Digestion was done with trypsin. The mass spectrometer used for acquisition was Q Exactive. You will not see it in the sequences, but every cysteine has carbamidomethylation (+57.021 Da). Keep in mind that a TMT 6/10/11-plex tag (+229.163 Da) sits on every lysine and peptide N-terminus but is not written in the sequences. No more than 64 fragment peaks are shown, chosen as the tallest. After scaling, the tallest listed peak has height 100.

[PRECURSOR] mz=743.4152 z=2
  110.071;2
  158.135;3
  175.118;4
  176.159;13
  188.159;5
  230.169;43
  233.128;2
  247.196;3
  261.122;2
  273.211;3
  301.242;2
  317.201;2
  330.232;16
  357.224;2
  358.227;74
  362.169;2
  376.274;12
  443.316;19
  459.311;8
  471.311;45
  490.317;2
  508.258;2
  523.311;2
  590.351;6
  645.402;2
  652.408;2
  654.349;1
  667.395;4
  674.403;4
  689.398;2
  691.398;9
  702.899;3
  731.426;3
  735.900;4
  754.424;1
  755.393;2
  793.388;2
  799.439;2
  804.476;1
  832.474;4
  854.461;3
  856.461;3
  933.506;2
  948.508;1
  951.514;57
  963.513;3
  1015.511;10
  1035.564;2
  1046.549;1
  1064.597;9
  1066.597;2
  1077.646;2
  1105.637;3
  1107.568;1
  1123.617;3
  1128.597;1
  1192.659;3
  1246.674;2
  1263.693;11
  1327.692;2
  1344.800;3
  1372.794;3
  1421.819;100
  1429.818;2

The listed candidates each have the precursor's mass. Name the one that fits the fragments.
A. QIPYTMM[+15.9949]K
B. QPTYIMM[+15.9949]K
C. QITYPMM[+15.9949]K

(A)
Matched ions (b and y): 12 for A, 7 for B and 10 for C.

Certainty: 99%
Peak annotations: 376.274 y1; 523.311 y2; 654.349 y3; 755.393 y4; 1015.511 y6; 508.258 y6^2+; 1128.597 y7; 358.227 b1; 471.311 b2; 731.426 b4; 832.474 b5; 963.513 b6; 459.311 y2-64; 590.351 y3-64; 691.398 y4-64; 854.461 y5-64; 951.514 y6-64; 1064.597 y7-64; 1046.549 b7-64; 330.232 a1; 443.316 a2; 804.476 a5; 362.169 int PYT; 230.169 cleaved tag